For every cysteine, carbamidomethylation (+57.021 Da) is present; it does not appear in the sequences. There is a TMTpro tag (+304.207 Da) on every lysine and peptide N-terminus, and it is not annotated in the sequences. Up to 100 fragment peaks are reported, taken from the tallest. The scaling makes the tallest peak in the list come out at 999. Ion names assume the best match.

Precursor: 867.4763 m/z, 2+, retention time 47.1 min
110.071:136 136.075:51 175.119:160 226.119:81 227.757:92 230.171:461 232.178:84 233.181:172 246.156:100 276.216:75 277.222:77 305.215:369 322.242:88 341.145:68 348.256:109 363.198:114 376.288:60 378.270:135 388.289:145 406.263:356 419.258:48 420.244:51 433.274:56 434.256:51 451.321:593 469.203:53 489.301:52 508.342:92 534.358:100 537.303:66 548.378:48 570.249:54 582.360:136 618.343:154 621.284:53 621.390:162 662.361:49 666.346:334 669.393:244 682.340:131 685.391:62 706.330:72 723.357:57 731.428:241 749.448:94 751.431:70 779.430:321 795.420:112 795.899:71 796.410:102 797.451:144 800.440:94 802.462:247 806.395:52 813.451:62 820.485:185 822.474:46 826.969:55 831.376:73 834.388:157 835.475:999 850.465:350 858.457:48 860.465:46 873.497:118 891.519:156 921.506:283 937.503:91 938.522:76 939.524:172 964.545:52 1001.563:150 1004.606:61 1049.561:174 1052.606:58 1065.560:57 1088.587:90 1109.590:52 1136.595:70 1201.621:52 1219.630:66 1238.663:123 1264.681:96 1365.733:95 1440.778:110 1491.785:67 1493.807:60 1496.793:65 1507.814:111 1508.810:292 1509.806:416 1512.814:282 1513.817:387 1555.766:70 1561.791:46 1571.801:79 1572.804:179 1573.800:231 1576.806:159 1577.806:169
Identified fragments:
  451.321 y1
  685.391 y3
  813.451 y4
  406.263 b1
  537.303 b2
  666.346 b3
  779.430 b4
  850.465 b5
  921.506 b6
  1049.561 b7
  1136.595 b8
  534.358 y2-CH4SO
  621.390 y3-CH4SO
  749.448 y4-CH4SO
  820.485 y5-CH4SO
  891.519 y6-CH4SO
  937.503 y6-H2O
  1004.606 y7-CH4SO
  1219.630 b9-CH4SO
  378.270 a1
  751.431 a4
  822.474 a5
  835.475 precursor-CH4SO++
  305.215 tag ion
Proposed peptides:
  TMELAAQSM[Oxidation]K, very likely, 95%
Modifications: oxidation on M9
Molecular formula: C61[13C]14H130N14[15N]4O23S2
Theoretical neutral mass: 1732.9349 Da
Explained intensity: 37%
From protein: Charged multivesicular body protein 4a (CHMP4A, Q9BY43)
Position in protein: 105-114
Neutral mass: 1732.938 Da
Residues the ladder does not order: none

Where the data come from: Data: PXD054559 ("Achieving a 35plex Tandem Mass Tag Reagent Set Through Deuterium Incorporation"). Sample species: Homo sapiens. The protein sample was treated with trypsin for digestion. Which fragmentation method? HCD.